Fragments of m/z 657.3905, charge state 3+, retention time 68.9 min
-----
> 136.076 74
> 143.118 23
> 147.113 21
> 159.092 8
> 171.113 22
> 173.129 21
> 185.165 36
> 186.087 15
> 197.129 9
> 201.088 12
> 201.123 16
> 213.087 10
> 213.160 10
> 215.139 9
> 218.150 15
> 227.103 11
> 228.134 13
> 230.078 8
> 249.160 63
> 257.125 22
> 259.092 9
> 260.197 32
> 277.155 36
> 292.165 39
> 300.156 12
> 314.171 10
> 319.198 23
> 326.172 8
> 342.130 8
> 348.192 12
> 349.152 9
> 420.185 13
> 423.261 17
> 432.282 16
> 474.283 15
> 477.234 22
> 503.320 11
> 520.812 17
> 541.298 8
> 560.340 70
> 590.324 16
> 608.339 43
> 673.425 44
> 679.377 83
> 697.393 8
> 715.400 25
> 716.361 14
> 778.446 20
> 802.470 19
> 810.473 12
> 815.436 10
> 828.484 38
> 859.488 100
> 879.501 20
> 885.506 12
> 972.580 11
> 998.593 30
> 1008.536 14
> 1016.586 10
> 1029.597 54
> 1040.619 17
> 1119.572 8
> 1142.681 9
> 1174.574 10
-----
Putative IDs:
* IKDTTVGILGLGELGALTAK | 0.99
Elemental formula: C88H156N22O28
Monoisotopic mass: 1969.1459 Da
Precursor error: +1.9 ppm
Explained intensity: 39%
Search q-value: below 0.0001
Order taken from the database: I1-G7
Assignments: 147.113 = y1, 201.123 = y2-NH3, 218.150 = y2, 228.134 = GLG internal, 300.156 = LGE internal, 319.198 = y3, 432.282 = y4, 503.320 = y5, 541.298 = b5-H2O, 560.340 = y6, 673.425 = y7, 697.393 = b7-H2O, 715.400 = b7, 802.470 = y8, 810.473 = b8-H2O, 828.484 = b8, 859.488 = y9, 972.580 = y10, 998.593 = b10, 1029.597 = y11, 1142.681 = y12
Probably mixed in: YLAEIGSVEETVAGQYKI/3 at m/z 657.34, with 260.197 = y2, 277.155 = b2, 348.192 = b3, 423.261 = y3, 477.234 = b4, 608.339 = y5, 679.377 = y6, 778.446 = y7, 879.501 = y8, 1008.536 = y9

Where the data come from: The biological material was derived from Maribacter sp. MAR_2009_72. Sample conditions: strain: MAR_2009_72 (DSM 29384); material: cells; medium: HaHa_100V with 0.3 g/L casamino acids; treatment: galactose; dose: 2 g/L; time: harvest at OD600 0.25. The protein sample was treated with trypsin for digestion. Instrument: Q Exactive HF, HCD.